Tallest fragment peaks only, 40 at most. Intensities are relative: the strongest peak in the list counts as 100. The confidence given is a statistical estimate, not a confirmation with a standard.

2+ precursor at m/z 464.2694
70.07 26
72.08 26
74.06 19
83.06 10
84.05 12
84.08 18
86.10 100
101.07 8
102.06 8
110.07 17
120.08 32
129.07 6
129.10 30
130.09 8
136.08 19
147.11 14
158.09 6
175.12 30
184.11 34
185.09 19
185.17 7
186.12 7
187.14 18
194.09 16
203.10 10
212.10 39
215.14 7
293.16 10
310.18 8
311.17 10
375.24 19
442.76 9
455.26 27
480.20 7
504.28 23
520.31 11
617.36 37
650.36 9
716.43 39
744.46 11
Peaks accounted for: 72.08 (immonium V); 84.05 (immonium E-H2O); 86.10 (immonium L/I); 101.07 (a1); 102.06 (immonium E); 158.09 (y1-NH3); 175.12 (y1); 184.11 (a2); 194.09 (b2-H2O); 212.10 (b2); 293.16 (b3-H2O); 311.17 (b3); 375.24 (y3); 455.26 (precursor-H2O²⁺); 504.28 (y4); 617.36 (y5); 716.43 (y6)
Rank 1: QT(-h2o)VLESIR (confidence 90%)
Molecular formula: C40H70N12O13
Intensity explained: 58%
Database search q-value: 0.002
Neutral mass: 926.524 Da

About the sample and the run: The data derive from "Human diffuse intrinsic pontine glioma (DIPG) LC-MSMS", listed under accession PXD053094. This sample is of Homo sapiens origin. Recorded for this sample: material: anti-Flag immunoprecipitate from whole-cell lysate; extract: Flag affinity pull-down, SDS-PAGE gel bands. Enzymatic digestion was performed using trypsin. Fragmentation was carried out by HCD, with Q Exactive HF as the instrument.